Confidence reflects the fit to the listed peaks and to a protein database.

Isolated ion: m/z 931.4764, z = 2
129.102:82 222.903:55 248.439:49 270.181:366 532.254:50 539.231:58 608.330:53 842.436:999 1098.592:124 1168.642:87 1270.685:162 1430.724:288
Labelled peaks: 608.330 is y5; 842.436 is y7; 1168.642 is y11; 270.181 is b3; 129.102 is a2
Hits: {"GVIYC(+57.02)TAAAIPHMMAKK": 0.90}
Molecular formula: C82H136N22O21S3
Calculated mass: 1860.9413 Da
Error: -1.6 ppm
Share of listed intensity explained: 67%
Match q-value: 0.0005
Protein: Putative oxidoreductase, short chain dehydrogenase/reductase family (NVIE_018500, A0A060HKU4)
Residues: 117-133
Taxon: Nitrososphaera viennensis
Precursor neutral mass: 1860.938 Da
Stretches of unproven order: G1-I3, Y4-T6, A7-I10, P11-H12, M13-K17

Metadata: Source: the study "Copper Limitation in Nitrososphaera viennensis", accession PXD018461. Sample source (organism): Nitrososphaera viennensis EN76. Sample details: strain: EN76; material: cells; treatment: copper limitation (TETA chelator); time: 13 days; extract: TRIzol protein extract. Digestion: trypsin. Spectra from Q Exactive Plus. The software merged each recognised isotope cluster into one peak at charge 1.